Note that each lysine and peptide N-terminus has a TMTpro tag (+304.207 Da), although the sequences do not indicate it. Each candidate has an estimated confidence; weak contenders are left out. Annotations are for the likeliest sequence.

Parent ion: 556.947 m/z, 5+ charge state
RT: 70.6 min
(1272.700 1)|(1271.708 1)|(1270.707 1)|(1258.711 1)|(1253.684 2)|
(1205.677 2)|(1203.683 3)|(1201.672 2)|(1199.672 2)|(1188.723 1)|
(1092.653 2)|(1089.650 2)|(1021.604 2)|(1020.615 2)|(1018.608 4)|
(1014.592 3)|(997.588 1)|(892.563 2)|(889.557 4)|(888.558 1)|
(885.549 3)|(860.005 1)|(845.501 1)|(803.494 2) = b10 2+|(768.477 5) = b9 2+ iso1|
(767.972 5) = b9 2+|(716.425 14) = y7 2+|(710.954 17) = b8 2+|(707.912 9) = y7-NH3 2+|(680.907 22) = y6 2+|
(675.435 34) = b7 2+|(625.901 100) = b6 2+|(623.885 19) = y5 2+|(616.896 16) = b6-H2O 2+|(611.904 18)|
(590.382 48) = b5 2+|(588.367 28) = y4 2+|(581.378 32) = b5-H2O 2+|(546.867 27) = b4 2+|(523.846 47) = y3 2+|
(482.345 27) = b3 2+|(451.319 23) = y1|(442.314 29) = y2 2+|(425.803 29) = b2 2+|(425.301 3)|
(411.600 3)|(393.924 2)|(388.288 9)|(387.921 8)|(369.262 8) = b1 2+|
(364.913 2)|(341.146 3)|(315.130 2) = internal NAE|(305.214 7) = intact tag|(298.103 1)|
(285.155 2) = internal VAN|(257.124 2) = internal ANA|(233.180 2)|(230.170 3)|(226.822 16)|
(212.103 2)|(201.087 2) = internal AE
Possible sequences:
1) KLIESAVANAEYKK, probability 0.99
Source protein: Large ribosomal subunit protein uL22 (rplV, Q6MJ19); Position in protein: 49-62; Stretches of unproven order: none

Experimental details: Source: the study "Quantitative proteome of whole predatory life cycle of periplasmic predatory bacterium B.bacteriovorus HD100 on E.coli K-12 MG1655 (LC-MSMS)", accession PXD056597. organism=Bdellovibrio bacteriovorus HD100. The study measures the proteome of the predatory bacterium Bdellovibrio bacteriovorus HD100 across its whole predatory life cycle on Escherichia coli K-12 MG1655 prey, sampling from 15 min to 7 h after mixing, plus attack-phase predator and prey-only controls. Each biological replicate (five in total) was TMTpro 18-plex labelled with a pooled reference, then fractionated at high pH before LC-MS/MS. The sample: strain: HD100 and K-12 MG1655; material: cell pellet; genotype: wild type; medium: Ca/HEPES buffer. Digestion of the proteins employed trypsin. Acquisition was done on Orbitrap Fusion Lumos.